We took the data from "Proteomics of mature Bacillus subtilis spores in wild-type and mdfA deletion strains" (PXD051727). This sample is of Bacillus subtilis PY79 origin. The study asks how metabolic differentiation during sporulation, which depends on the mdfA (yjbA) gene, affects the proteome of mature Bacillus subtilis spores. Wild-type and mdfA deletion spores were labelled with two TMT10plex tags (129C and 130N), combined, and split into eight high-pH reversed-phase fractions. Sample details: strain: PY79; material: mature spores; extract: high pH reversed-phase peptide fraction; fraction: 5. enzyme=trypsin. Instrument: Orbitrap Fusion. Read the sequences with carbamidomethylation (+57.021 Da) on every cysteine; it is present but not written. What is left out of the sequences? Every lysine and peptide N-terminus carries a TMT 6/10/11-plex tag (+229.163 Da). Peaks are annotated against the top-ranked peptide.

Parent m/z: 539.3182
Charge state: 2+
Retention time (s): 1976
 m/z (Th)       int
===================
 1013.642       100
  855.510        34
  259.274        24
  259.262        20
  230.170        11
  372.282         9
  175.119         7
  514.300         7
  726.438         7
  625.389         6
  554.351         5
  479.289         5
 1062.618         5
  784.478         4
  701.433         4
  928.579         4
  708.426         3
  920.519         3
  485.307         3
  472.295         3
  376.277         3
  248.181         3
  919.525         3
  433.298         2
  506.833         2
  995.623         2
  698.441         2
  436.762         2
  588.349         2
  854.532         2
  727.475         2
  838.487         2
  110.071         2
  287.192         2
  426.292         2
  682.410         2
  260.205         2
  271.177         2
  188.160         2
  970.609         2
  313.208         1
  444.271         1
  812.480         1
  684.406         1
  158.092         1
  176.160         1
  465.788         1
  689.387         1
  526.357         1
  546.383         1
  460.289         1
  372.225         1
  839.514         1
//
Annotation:
175.12: y1 +R
460.29: y4 +ATI
588.35: y5 +Q
701.43: y6 +I
689.39: b4
158.09: y1-17
271.18: y2-17
372.23: y3-17
684.41: y6-17
426.29: b2-64
554.35: b3-64
625.39: b4-64
726.44: b5-64
230.17: intact tag
Peptide: M[+15.9949]IQATIR - probable
Modified residues: oxidation on M1 | Molecular formula: C43[13C]4H85N12[15N]O13S | Calculated monoisotopic mass: 1076.6215 Da | Error: +0.3 ppm | Explained intensity: 16% | Species: Bacillus subtilis | Measured neutral mass: 1076.622 Da | Order not fixed by the main ion series: T5-I6